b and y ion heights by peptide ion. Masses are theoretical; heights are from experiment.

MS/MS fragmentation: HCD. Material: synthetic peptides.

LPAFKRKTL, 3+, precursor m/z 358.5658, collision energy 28
132.102 | 2% = y1
233.150 | 2% = y2
323.224 | 1% = y5++
396.758 | 11% = y6++
432.277 | 35% = y7++
471.798 | 7% = b8++
480.803 | 100% = y8++
517.346 | 4% = y4
645.441 | 10% = y5
792.509 | 22% = y6
863.546 | 19% = y7

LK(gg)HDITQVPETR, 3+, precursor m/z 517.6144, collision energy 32
175.119 | 5% = y1
251.635 | 22% = y4++
276.167 | 19% = y2
304.661 | 3% = b4++
356.229 | 1% = b2
361.203 | 3% = b5++
405.209 | 6% = y3
411.727 | 6% = b6++
475.756 | 9% = b7++
493.288 | 3% = b3
502.262 | 100% = y4
598.307 | 2% = y10++
601.330 | 16% = y5
608.315 | 11% = b4
719.376 | 2% = y11++
721.399 | 8% = b5
729.389 | 10% = y6
822.447 | 5% = b6
830.437 | 5% = y7
950.505 | 10% = b7
1049.574 | 2% = b8

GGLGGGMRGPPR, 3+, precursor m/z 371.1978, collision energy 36
115.050 | 9% = b2
175.119 | 22% = y1
228.134 | 1% = b3
272.172 | 5% = y2
291.677 | 2% = y5++
369.224 | 11% = y3
385.708 | 3% = y7++
414.219 | 11% = y8++
426.246 | 36% = y4
442.730 | 100% = y9++
499.272 | 6% = y10++

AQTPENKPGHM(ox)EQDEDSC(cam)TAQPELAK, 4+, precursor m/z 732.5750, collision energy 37
147.113 | 13% = y1
200.103 | 73% = b2
218.150 | 19% = y2
279.168 | 8% = y5++
301.151 | 26% = b3
331.234 | 22% = y3
354.177 | 2% = b10+++
429.240 | 3% = y8++
460.277 | 7% = y4
527.246 | 3% = b5
557.329 | 100% = y5
641.289 | 2% = b6
685.388 | 10% = y6
748.304 | 1% = b20+++
756.425 | 26% = y7
790.344 | 4% = b14++
823.341 | 2% = b22+++
854.865 | 3% = b15++
857.473 | 20% = y8
912.379 | 7% = b16++
955.895 | 3% = b17++
1017.503 | 5% = y9
1104.535 | 1% = y10

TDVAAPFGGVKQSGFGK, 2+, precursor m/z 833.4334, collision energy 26
204.134 | 4% = y2
217.082 | 4% = b2
316.150 | 17% = b3
387.187 | 26% = b4
458.225 | 30% = b5
495.256 | 4% = y5
604.825 | 65% = y12++
640.343 | 26% = y13++
675.862 | 17% = y14++
725.396 | 26% = y15++
751.410 | 4% = y7
907.500 | 4% = y9
964.521 | 9% = y10
1111.589 | 4% = y11
1208.642 | 100% = y12
1279.679 | 9% = y13
1350.716 | 4% = y14

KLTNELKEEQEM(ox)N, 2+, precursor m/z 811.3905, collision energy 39
133.061 | 19% = y1
242.186 | 100% = b2
280.096 | 52% = y2
343.234 | 43% = b3
457.277 | 14% = b4
543.295 | 10% = b9++
586.320 | 48% = b5
699.404 | 57% = b6
827.499 | 19% = b7
923.378 | 14% = y7
956.541 | 10% = b8
1085.584 | 19% = b9

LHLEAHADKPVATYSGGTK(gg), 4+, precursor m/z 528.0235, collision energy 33
131.081 | 2% = y1++
181.605 | 3% = y2++
251.150 | 100% = b2
261.156 | 56% = y1
351.190 | 21% = b6++
362.203 | 34% = y2
364.234 | 21% = b3
419.225 | 37% = y3
428.235 | 4% = b12+++
444.222 | 10% = b8++
470.240 | 4% = y13+++
476.246 | 16% = y4
493.277 | 13% = b4
499.251 | 8% = y9++
508.270 | 11% = b9++
539.606 | 5% = y15+++
545.283 | 14% = b15+++
556.796 | 12% = b10++
563.278 | 22% = y5
564.314 | 19% = b5
583.297 | 8% = b17+++
606.330 | 9% = b11++
616.979 | 6% = b18+++
641.849 | 11% = b12++
669.338 | 10% = y12++
692.373 | 12% = b13++
701.373 | 8% = b6
726.342 | 8% = y6
772.410 | 8% = b7
773.904 | 7% = b14++
827.389 | 5% = y7
874.442 | 5% = b17++
887.437 | 12% = b8
1015.532 | 7% = b9

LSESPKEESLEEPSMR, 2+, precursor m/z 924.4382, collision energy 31
175.119 | 10% = y1
201.123 | 11% = b2
330.166 | 3% = b3
417.198 | 7% = b4
490.244 | 60% = y4
619.287 | 27% = y5
642.346 | 3% = b6
667.816 | 9% = y11++
716.343 | 100% = y12++
748.329 | 17% = y6
759.859 | 43% = y13++
771.388 | 11% = b7
824.380 | 13% = y14++
861.413 | 12% = y7
867.896 | 19% = y15++
900.431 | 15% = b8
948.445 | 27% = y8
987.463 | 3% = b9
1077.488 | 31% = y9
1206.531 | 40% = y10
1229.590 | 8% = b11
1334.626 | 8% = y11
1358.632 | 17% = b12
1431.678 | 30% = y12

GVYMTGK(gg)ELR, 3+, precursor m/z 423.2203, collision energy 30
157.097 | 20% = b2
175.119 | 18% = y1
288.203 | 19% = y2
320.160 | 7% = b3
330.195 | 9% = y4++
358.706 | 7% = y5++
409.230 | 24% = y6++
417.246 | 21% = y3
474.750 | 10% = y7++
547.271 | 9% = b9++
556.282 | 6% = y8++
659.383 | 12% = y4
716.405 | 41% = y5
817.453 | 100% = y6
948.493 | 15% = y7

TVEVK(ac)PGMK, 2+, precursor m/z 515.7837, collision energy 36
147.113 | 4% = y1
201.123 | 23% = b2
278.153 | 5% = y2
330.166 | 4% = b3
335.175 | 7% = y3
432.228 | 100% = y4
602.333 | 16% = y5
701.401 | 8% = y6
830.444 | 23% = y7

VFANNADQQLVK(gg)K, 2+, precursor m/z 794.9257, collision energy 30
147.113 | 24% = y1
247.144 | 68% = b2
318.181 | 21% = b3
389.251 | 100% = y2
432.224 | 5% = b4
488.319 | 38% = y3
546.267 | 9% = b5
601.403 | 32% = y4
617.304 | 7% = b6
636.339 | 11% = y10++
671.857 | 20% = y11++
729.462 | 15% = y5
732.331 | 5% = b7
745.392 | 15% = y12++
857.520 | 28% = y6
972.547 | 60% = y7
988.448 | 8% = b9
1043.584 | 51% = y8
1101.532 | 10% = b10
1157.627 | 34% = y9
1271.670 | 20% = y10
1342.707 | 31% = y11

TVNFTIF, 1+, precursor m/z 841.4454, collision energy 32
201.123 | 46% = b2
279.170 | 10% = y2
315.166 | 100% = b3
462.235 | 29% = b4
563.282 | 13% = b5
641.329 | 7% = y5
676.366 | 6% = b6